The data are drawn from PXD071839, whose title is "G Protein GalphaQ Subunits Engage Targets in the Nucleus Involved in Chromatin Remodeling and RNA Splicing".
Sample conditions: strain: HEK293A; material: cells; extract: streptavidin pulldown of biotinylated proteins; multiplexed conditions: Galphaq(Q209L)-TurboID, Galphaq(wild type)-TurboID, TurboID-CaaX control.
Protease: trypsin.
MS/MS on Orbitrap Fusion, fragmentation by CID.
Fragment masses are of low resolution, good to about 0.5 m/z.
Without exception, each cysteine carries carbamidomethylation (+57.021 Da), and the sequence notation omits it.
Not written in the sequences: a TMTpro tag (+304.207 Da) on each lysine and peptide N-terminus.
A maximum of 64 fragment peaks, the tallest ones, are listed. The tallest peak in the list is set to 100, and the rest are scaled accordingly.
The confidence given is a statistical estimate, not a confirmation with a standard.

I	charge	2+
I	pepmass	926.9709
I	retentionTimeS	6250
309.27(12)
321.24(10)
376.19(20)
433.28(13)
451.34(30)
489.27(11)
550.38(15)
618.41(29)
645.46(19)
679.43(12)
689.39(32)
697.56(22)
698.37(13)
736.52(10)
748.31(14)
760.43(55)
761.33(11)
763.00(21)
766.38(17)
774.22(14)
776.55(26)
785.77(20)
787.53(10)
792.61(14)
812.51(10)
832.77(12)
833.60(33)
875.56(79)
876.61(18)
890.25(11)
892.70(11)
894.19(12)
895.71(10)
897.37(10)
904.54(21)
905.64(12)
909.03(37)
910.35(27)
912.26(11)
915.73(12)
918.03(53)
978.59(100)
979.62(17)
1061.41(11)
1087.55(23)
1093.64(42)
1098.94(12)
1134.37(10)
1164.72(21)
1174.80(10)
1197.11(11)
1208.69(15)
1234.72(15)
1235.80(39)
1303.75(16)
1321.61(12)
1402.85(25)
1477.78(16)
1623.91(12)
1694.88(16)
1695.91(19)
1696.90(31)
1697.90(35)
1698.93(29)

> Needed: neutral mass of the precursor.
Applying (m/z − 1.00728) × 2 yields 1851.927 Da.

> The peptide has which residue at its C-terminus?
Arginine (R)

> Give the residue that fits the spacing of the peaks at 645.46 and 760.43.
It works out to 114.97, which fits aspartate (D) (residue mass 115.03).

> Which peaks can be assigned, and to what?
y5 645.46
y6 +D 760.43
y7 +D 875.56
y9 +PD 1087.55
y10 +F 1234.72
y11 +S 1321.61
b1 +Q 433.28
b4 +VSF 766.38
b6 +PD 978.59
b7 +D 1093.64
b8 +D 1208.69
precursor-H2O++ 918.03
y6 M+1 761.33
y7 M+1 876.61
b6 M+1 979.62

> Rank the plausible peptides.
1. QVSFPDDDEEIVR	0.99

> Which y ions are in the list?
y5, y6, y7, y9, y10 and y11.

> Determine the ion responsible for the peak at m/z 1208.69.
m/z 1208.69 is b8: the first 8 residues (QVSFPDDD), charge 1+.

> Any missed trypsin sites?
Count: 0.

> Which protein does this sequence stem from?
Sprouty-related, EVH1 domain-containing protein 2 (SPRED2, Q7Z698), residues 204 to 216.